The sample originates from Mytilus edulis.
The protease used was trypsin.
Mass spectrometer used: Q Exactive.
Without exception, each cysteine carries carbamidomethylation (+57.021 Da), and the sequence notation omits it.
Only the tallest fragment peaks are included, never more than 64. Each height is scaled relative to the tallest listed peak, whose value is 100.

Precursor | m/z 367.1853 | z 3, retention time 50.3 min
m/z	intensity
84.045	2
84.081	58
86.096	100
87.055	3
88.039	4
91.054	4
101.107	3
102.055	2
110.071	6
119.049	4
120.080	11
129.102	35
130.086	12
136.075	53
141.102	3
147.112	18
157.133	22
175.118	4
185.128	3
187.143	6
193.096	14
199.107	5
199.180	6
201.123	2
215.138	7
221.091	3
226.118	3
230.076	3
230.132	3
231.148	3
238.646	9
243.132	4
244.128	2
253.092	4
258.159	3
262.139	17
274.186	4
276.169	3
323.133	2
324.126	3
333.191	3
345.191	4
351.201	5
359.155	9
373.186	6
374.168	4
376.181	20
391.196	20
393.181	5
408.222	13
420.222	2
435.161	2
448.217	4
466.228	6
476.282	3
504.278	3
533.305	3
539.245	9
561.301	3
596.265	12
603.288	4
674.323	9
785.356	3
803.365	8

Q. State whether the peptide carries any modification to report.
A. No.

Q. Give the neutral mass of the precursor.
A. It comes to 1098.534 Da, via (m/z − 1.00728) × 3.

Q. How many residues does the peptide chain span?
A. 9 residues.

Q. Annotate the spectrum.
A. 84.081: Imm-K-NH3; 86.096: Imm-L/I; 87.055: Imm-N; 88.039: Imm-D; 101.107: a1; 120.080: Imm-F; 129.102: y1-H2O; 130.086: y1-NH3; 136.075: Imm-Y; 147.112: y1; 193.096: internal-GY-CO; 221.091: internal-GY; 230.076: internal-ND; 244.128: y2-H2O; 258.159: b2-H2O; 262.139: y2; 276.169: b2; 359.155: y3-NH3; 373.186: b3-H2O; 374.168: b3-NH3; 376.181: y3; 391.196: b3; 448.217: internal-IGYN; 476.282: a4; 504.278: b4; 533.305: a5; 539.245: y4; 561.301: b5; 596.265: y5

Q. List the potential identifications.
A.
1. KFDIGYNDK | 99%

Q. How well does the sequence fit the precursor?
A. Error -0.5 ppm vs. calculated m/z 367.1855.